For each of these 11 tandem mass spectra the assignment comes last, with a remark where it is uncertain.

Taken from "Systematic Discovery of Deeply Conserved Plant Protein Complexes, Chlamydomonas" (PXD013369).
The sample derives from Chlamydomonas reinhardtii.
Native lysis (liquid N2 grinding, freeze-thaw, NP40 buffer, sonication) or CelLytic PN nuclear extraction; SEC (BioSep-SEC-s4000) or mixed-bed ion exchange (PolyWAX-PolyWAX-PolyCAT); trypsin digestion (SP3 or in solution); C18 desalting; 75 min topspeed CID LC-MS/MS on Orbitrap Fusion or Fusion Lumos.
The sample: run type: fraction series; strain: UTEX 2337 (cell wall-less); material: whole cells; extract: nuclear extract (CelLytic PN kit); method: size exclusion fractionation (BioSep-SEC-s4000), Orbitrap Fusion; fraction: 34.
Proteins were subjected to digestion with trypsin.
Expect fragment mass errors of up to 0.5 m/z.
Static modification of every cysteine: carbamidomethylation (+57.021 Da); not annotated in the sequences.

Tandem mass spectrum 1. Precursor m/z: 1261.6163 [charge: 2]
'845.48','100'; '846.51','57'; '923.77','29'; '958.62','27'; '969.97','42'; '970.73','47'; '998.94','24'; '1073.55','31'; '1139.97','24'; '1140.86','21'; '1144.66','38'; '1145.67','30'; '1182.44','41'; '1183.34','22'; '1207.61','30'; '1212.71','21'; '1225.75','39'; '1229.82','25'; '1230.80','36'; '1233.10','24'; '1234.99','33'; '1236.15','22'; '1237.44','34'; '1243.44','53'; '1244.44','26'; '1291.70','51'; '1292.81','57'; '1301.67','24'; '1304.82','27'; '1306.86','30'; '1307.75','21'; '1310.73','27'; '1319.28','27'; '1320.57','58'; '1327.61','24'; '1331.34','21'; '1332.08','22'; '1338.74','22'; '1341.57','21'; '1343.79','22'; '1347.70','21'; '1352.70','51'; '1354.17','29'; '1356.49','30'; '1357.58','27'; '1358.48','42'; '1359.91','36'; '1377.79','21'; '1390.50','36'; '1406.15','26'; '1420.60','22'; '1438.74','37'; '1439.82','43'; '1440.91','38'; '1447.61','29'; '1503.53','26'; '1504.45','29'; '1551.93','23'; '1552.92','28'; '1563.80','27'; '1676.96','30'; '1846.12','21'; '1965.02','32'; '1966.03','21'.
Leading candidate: IEVGASPEWLFFADLPETANTGR selected as M+2
Match confidence: 90%
Could also be: none in contention
Matched peaks:
845.48	y8
846.51	y8 iso1
958.62	y9
1073.55	y10
1144.66	y11
1145.67	y11 iso1
1229.82	b11
1291.70	y12
1438.74	y13
1551.93	y14

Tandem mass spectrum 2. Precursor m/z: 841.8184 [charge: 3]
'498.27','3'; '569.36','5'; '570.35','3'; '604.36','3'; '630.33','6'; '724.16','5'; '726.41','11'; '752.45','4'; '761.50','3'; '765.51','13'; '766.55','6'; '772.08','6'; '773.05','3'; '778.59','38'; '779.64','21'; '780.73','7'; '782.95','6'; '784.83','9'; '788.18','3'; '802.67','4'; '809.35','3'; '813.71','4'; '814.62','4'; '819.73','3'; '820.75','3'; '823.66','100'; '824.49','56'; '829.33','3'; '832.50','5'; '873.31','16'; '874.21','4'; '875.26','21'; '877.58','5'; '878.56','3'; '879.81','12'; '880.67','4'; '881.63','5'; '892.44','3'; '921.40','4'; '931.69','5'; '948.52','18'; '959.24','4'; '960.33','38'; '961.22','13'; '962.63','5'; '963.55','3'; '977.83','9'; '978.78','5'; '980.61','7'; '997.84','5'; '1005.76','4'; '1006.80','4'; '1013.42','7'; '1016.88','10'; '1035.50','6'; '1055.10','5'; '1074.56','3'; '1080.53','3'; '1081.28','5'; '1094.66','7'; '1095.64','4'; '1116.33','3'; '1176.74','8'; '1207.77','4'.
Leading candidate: GEPTIAPVPGTTLGLLQVPGLPLGPK selected as M+1
Match confidence: 65%
Could also be: none in contention
Matched peaks:
498.27	b5
569.36	b6
765.51	b8
766.55	b8 iso1
778.59	y8
779.64	y8 iso1
802.67	y16^2
823.66	b17^2
873.31	b18^2
877.58	y9
878.56	y9 iso1
879.81	y18^2
977.83	y20^2
1005.76	y10

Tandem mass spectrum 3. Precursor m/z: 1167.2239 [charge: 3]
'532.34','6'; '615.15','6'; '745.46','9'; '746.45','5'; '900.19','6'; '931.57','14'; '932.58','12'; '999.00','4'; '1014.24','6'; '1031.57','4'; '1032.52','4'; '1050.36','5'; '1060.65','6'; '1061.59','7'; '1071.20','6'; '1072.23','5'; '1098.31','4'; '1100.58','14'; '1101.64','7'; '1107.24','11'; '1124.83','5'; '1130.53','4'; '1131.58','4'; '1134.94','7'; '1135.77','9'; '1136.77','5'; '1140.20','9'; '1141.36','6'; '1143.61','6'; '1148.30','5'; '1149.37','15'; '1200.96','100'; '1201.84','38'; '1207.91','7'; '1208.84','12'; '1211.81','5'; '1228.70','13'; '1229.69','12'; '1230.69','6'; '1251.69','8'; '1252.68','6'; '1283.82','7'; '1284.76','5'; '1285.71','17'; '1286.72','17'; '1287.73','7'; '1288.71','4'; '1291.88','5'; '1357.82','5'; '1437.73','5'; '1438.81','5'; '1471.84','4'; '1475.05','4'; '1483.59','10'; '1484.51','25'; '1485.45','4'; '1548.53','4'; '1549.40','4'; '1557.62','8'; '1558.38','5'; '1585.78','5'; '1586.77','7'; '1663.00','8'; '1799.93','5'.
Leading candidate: LGLTPDSPAEAQAWFDVLNDAGPAEWNVDEIR selected as M+3
Match confidence: 85%
Could also be: none in contention
Matched peaks:
532.34	y4
745.46	y6
746.45	y6 iso1
931.57	y7
1060.65	y8
1071.20	b20^2
1228.70	y10
1229.69	y10 iso1
1251.69	b13
1252.68	b13 iso1
1283.82	b25^2
1285.71	y11
1286.72	y11 iso1
1437.73	b14
1438.81	b14 iso1
1471.84	y13
1483.59	b28^2
1585.78	y14

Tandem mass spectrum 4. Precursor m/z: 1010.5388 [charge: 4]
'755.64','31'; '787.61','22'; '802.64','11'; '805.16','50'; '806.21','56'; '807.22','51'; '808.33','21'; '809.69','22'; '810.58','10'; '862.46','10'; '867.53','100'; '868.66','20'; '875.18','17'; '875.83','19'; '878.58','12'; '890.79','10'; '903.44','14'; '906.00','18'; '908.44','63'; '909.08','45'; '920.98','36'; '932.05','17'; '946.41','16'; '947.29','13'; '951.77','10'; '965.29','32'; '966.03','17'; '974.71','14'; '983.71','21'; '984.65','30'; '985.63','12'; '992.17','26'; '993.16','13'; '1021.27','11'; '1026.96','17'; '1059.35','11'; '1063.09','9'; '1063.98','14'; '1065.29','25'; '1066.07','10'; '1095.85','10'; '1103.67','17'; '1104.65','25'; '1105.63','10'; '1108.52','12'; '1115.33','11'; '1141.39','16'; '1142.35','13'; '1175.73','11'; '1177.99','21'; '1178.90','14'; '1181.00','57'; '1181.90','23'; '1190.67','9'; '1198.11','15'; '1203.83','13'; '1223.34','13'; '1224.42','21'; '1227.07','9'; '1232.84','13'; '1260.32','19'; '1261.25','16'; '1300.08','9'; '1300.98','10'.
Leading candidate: VVDRPALGLLRPGSADVVLPVTQHGCQLQDETANAVLK selected as M+2
Match confidence: 50%
Could also be: none in contention
Matched peaks:
809.69	b16^2
908.44	b18^2
965.29	b19^2
1063.09	b21^2
1177.99	b23^2
1190.67	b11

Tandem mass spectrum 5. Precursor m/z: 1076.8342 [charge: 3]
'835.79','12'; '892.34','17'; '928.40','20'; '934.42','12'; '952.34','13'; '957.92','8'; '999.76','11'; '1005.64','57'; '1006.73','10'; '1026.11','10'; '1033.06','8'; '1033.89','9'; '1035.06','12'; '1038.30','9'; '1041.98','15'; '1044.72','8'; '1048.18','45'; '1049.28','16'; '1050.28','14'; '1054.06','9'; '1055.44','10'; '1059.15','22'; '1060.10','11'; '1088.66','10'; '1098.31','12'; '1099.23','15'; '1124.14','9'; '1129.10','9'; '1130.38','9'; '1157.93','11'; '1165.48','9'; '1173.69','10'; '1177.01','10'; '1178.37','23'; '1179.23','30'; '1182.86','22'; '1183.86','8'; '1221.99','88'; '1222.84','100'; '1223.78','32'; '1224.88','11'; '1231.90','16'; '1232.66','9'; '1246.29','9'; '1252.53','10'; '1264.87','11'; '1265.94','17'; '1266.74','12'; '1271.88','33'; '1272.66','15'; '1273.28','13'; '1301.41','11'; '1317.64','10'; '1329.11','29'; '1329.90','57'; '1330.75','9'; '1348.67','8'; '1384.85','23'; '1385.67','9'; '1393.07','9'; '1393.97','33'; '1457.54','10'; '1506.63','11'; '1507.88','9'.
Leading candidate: VDTGAQDVSCTPTIIGGHAYFGDWAGQ[Deamidated]LYK
Match confidence: 85%
Could also be: none in contention
Matched peaks:
835.79	y15^2
892.34	y16^2
1005.64	y28^3
1048.18	y19^2
1221.99	y22^2
1271.88	y23^2
1329.11	y24^2
1348.67	y11
1393.07	y25^2

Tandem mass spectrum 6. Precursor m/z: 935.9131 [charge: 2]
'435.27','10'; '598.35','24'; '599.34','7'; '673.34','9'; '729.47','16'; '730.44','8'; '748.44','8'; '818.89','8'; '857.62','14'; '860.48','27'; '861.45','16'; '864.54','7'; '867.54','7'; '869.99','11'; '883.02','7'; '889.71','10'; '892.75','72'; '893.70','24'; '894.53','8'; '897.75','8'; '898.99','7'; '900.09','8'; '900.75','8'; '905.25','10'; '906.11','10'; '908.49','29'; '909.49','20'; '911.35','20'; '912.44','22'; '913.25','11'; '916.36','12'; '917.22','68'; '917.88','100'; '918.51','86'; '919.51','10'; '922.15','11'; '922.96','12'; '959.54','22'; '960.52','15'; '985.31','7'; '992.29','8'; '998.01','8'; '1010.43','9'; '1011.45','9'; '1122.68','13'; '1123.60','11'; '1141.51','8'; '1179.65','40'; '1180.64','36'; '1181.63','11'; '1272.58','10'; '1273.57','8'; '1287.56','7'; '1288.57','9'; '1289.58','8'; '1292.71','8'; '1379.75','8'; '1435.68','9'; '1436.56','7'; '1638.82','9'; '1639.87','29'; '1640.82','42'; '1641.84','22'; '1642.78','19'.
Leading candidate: DDMESLGYVMMYFLR selected as M+1
Match confidence: 99%
Could also be: none in contention
Matched peaks:
435.27	y3
598.35	y4
599.34	y4 iso1
673.34	b6-18
729.47	y5
730.44	y5 iso1
748.44	b7
860.48	y6
861.45	y6 iso1
911.35	b8
959.54	y7
960.52	y7 iso1
1010.43	b9
1122.68	y8
1123.60	y8 iso1
1141.51	b10
1179.65	y9
1180.64	y9 iso1
1272.58	b11
1273.57	b11 iso1
1292.71	y10
1379.75	y11
1435.68	b12
1436.56	b12 iso1
1639.87	y13

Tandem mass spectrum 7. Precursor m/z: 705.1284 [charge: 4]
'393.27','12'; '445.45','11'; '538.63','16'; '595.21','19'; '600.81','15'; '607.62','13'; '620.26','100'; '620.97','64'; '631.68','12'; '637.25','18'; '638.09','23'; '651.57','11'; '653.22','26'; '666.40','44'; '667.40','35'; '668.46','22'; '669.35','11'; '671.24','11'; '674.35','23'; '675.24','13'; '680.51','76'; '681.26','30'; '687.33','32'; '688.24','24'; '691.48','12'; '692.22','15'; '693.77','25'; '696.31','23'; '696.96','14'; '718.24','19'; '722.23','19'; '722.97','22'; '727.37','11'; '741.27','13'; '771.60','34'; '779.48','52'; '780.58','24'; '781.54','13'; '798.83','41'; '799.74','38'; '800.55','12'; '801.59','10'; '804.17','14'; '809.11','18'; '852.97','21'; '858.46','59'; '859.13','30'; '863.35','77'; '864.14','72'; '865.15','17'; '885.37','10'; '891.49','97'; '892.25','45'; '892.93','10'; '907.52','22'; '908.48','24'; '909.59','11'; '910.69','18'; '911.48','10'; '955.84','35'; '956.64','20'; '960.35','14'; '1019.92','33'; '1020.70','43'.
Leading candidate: DKPVPLPLPHPLYGAEGQQICLFVK selected as M+1
Match confidence: 65%
Could also be: DKPVPLPLPHPLYGAEGQ[Deamidated]QICLFVK (5%)
Matched peaks (first sequence):
393.27	y3
620.97	y16^3
653.22	b12^2 or y17^3
666.40	y5
779.48	y6
780.58	y6 iso1
798.83	b15^2
863.35	b16^2
891.49	b17^2
907.52	y7
955.84	b18^2
1019.92	b19^2

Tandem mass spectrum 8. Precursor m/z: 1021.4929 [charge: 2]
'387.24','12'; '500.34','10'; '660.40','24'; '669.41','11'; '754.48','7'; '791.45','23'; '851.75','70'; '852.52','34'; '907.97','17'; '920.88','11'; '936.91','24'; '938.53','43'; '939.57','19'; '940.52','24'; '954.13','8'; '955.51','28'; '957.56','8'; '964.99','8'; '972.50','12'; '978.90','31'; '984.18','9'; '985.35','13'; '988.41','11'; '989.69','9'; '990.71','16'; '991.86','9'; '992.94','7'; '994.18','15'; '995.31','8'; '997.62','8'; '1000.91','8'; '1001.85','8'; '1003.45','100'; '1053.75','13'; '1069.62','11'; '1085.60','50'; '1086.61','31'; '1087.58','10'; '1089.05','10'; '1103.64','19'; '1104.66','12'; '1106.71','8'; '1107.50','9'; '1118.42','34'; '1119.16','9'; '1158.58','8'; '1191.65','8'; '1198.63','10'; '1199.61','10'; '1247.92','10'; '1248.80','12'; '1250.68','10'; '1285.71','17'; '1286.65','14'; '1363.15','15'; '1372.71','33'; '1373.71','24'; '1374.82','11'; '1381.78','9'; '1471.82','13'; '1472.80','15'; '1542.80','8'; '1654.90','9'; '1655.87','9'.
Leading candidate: NPASSLVSSIFFMCLPDR selected as M+1
Match confidence: 98%
Could also be: none in contention
Matched peaks:
387.24	y3
500.34	y4
660.40	y5
669.41	b7
791.45	y6
938.53	y7
1085.60	y8
1086.61	y8 iso1
1103.64	b11
1104.66	b11 iso1
1198.63	y9
1250.68	b12
1285.71	y10
1286.65	y10 iso1
1372.71	y11
1373.71	y11 iso1
1381.78	b13
1471.82	y12
1472.80	y12 iso1
1654.90	b15
1655.87	b15 iso1

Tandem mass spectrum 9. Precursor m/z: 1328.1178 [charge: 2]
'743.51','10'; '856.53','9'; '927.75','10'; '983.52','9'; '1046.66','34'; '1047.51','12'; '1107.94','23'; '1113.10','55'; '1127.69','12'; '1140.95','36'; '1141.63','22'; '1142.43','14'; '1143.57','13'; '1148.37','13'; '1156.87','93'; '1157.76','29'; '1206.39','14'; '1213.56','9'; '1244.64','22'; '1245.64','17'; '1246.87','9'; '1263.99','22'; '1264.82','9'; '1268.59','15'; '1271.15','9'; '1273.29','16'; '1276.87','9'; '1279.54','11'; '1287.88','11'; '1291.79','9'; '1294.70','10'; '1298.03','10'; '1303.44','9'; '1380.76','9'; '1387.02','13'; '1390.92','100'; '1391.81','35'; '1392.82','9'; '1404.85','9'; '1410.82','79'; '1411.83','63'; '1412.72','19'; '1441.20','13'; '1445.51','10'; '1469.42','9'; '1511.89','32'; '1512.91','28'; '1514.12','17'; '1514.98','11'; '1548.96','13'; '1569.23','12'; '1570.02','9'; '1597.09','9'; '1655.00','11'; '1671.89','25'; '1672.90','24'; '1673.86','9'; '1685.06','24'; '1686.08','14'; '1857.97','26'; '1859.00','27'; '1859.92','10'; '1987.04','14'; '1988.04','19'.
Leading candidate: GADVPEVEWCTPGEEAALEALTGPR selected as M+1
Match confidence: 99%
Could also be: none in contention
Matched peaks:
743.51	y7
856.53	y8
927.75	y9
983.52	b9
1127.69	y11
1143.57	b10
1156.87	y21^2
1206.39	y22^2
1244.64	b11
1245.64	b11 iso1
1380.76	b13-18
1410.82	y14
1411.83	y14 iso1
1511.89	y15
1512.91	y15 iso1
1671.89	y16
1672.90	y16 iso1
1857.97	y17
1859.00	y17 iso1
1987.04	y18
1988.04	y18 iso1

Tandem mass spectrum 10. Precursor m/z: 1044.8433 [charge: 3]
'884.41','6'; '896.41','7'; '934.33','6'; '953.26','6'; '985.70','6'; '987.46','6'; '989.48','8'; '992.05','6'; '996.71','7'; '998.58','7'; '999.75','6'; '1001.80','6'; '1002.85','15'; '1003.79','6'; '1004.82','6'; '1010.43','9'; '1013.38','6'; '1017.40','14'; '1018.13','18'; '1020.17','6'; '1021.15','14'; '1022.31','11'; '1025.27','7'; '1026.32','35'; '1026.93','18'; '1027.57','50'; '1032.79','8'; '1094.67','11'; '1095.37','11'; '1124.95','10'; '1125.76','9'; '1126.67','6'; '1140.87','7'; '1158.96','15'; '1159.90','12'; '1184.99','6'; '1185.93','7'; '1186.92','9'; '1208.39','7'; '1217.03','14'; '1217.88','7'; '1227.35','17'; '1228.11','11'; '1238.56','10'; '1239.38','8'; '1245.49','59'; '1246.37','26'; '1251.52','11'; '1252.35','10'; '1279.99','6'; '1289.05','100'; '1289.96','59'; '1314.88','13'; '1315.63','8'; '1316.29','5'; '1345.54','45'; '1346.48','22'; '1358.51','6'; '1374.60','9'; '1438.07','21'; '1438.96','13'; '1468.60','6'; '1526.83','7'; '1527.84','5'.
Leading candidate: AWGQLSGDELANVAMSLALWQYRPPSDR selected as M+1
Match confidence: 35%
Could also be: AWGQLSGDELAN[Deamidated]VAMSLALWQYRPPSDR (30%); AWGQLSGDELANVAMSLALWQ[Deamidated]YRPPSDR (25%)
The 1 Da shift has two readings: isotope or deamidation.
Matched peaks (first sequence):
1002.85	y17^2
1021.15	y27^3
1094.67	y19^2
1158.96	y20^2
1217.03	y21^2
1245.49	y22^2
1289.05	y23^2
1345.54	y24^2
1438.07	y26^2

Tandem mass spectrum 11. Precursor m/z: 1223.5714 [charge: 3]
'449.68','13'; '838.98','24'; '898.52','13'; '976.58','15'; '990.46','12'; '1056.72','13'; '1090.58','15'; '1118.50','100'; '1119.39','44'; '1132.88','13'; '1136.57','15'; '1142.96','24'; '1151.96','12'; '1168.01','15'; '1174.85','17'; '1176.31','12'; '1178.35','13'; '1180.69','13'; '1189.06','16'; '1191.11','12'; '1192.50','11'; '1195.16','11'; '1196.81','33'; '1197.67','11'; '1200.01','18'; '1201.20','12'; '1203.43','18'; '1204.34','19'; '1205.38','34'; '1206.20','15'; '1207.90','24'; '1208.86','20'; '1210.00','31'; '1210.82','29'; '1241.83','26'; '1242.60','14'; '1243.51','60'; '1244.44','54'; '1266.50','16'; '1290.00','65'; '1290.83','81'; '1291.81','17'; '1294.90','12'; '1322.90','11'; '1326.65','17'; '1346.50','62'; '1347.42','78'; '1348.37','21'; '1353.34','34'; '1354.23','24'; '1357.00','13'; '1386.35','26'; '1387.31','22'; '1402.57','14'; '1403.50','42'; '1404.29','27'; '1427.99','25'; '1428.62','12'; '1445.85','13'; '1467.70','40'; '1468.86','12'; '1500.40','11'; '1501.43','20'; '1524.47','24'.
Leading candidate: VEYTELQILCPQTIDSVTGYPMDDPRCNVPR selected as M+2
Match confidence: 20%
Could also be: VEYTELQILCPQTIDSVTGYPMDDPRCN[Deamidated]VPR selected as M+1 (5%); VEYTELQ[Deamidated]ILCPQTIDSVTGYPMDDPRCNVPR selected as M+1 (5%)
The 1 Da shift has two readings: isotope or deamidation.
Matched peaks (first sequence):
898.52	y7
976.58	b8
1210.00	y21^2
1290.00	y22^2
1346.50	y23^2 or b11
1402.57	y24^2